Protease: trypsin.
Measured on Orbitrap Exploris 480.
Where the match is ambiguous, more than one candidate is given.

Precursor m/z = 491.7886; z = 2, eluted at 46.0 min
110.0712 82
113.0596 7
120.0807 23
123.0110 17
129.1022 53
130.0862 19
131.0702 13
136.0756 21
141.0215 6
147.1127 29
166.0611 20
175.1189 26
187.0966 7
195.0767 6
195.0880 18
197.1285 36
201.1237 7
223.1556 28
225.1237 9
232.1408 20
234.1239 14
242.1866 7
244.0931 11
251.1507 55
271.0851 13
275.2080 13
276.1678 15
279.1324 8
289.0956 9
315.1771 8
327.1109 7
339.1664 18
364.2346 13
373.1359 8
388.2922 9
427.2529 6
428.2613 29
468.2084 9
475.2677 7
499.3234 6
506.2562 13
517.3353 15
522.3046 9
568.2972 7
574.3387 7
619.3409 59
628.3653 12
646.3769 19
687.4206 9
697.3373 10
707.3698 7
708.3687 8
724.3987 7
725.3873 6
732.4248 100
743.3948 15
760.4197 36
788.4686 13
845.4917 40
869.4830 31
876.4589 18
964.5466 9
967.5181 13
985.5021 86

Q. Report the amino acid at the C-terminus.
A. R, arginine.

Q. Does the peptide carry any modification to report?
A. No modification to report.

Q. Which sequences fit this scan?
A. {"LHILTETR": "near certain, 99%"}

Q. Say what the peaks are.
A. 732.4248: y6, 110.0712: Imm-H, 619.3409: y5, 251.1507: b2, 869.4830: y7, 223.1556: a2, 175.1189: y1, 276.1678: y2, 364.2346: b3, 506.2562: y4